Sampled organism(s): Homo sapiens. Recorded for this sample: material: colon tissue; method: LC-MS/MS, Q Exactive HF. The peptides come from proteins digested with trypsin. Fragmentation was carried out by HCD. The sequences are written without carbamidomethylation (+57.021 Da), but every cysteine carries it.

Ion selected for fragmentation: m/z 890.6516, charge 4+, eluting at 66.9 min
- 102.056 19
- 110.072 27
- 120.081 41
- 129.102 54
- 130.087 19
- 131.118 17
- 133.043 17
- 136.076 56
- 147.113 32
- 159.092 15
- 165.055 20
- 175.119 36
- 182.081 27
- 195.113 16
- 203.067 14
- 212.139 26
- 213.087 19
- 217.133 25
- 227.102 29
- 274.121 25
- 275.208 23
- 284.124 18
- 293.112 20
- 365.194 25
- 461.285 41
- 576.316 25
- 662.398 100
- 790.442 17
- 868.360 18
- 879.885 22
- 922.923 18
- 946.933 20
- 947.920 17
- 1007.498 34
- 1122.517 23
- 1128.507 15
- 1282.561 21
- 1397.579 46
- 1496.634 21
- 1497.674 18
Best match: [+42.0106]-M[+15.9949]KSEPDKADPFSFEGPEIVDCDGCTIDWKK - 0.90
Formula: C154H231N37O54S3
Mass error: +4.0 ppm
Explained intensity: 47%
Source protein: Nucleosome assembly protein 1-like 4 (NAP1L4, Q99733)
Taxon: Homo sapiens
Neutral mass: 3558.577 Da
Order taken from the database: M1-F11, S12-E14, G15-I18, G23-C24, T25-I26
Ion assignments: [(147.113, "y1"), (275.208, "y2"), (461.285, "y3"), (576.316, "y4"), (790.442, "y6"), (1007.498, "y8"), (1122.517, "y9"), (1282.561, "y10"), (1397.579, "y11"), (1496.634, "y12"), (946.933, "y16++"), (1128.507, "y19++"), (129.102, "y1-H2O"), (130.087, "y1-NH3"), (284.124, "internal-ADP"), (102.056, "E immonium"), (120.081, "F immonium"), (133.043, "C(cam) immonium"), (159.092, "W immonium")]